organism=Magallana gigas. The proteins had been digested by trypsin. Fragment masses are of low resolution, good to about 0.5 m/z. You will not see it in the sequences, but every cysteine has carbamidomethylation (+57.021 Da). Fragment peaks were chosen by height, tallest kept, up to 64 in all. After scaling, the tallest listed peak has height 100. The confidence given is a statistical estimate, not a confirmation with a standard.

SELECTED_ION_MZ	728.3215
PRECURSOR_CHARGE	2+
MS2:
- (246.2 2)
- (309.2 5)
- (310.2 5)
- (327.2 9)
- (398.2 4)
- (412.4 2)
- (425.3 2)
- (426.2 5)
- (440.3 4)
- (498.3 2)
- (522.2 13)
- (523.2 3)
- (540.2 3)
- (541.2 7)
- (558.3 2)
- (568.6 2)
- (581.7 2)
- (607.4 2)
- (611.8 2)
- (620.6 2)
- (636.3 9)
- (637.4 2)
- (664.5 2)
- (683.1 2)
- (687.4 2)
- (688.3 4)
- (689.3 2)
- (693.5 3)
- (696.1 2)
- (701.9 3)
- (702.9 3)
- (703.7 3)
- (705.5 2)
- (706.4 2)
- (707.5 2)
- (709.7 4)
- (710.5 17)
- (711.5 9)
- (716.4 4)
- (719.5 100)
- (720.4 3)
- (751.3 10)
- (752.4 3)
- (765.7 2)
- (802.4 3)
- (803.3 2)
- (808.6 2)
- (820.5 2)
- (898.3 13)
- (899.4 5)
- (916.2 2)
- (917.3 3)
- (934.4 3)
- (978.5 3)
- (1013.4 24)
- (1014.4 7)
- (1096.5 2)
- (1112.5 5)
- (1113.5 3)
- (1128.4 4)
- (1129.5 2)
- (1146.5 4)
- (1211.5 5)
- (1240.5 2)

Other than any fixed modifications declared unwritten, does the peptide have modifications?
Modifications to report: none.

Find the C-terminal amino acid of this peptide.
K (lysine).

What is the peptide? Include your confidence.
QSQVDFDNPDYK (confidence 0.99)

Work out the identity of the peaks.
[(310.2, "y_2"), (522.2, "y_4"), (636.3, "y_5"), (751.3, "y_6"), (898.3, "y_7"), (1013.4, "y_8"), (1112.5, "y_9"), (1240.5, "y_10"), (558.3, "b_5"), (820.5, "b_7"), (934.4, "b_8"), (1146.5, "b_10"), (327.2, "b_3-NH3"), (426.2, "b_4-NH3"), (540.2, "b_5-H2O"), (541.2, "b_5-NH3"), (688.3, "b_6-NH3"), (802.4, "b_7-H2O"), (917.3, "b_8-NH3"), (1128.4, "b_10-H2O"), (719.5, "p-H2O++"), (523.2, "y_4 13C"), (637.4, "y_5 13C"), (689.3, "b_6-NH3 13C"), (752.4, "y_6 13C"), (899.4, "y_7 13C"), (1113.5, "y_9 13C")]